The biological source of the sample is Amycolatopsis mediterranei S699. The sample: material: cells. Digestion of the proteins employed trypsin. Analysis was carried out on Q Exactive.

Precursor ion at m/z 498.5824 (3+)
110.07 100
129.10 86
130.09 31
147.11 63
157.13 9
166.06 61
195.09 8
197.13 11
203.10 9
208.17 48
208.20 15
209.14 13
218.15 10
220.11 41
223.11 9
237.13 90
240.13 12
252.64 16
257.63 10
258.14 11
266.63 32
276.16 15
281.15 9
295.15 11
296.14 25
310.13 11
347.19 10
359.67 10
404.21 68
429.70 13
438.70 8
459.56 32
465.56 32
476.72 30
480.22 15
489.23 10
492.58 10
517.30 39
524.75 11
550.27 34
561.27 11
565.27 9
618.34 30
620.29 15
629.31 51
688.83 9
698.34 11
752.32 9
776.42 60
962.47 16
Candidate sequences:
- VHTGHGEGTTIGAEK [99%]
Calculated monoisotopic mass: 1492.7270 Da
Share of listed intensity explained: 73%
Bond coverage: 12 of 14
From protein: Beta-lactamase class B (RAM_41450, A0A9R0P5S5)
Taxon: Amycolatopsis mediterranei
Measured neutral mass: 1492.725 Da
Interpreted peaks: 110.07 immonium H, 129.10 y1-H2O, 130.09 y1-NH3, 147.11 y1, 195.09 GH internal, 203.10 TT internal, 209.14 a2, 237.13 b2, 257.63 b5-H2O++, 258.14 y2-H2O, 266.63 b5++, 276.16 y2, 295.15 b6++, 296.14 HTG internal, 347.19 y3, 359.67 b7++, 404.21 y4, 429.70 b9-H2O++, 438.70 b9++, 465.56 y14+++, 480.22 b10-H2O++, 489.23 b10++, 492.58 parent-H2O+++, 517.30 y5, 550.27 y11++, 565.27 b12-H2O++, 618.34 y6, 620.29 y13-H2O++, 629.31 y13++, 688.83 y14-H2O++, 776.42 y8, 962.47 y10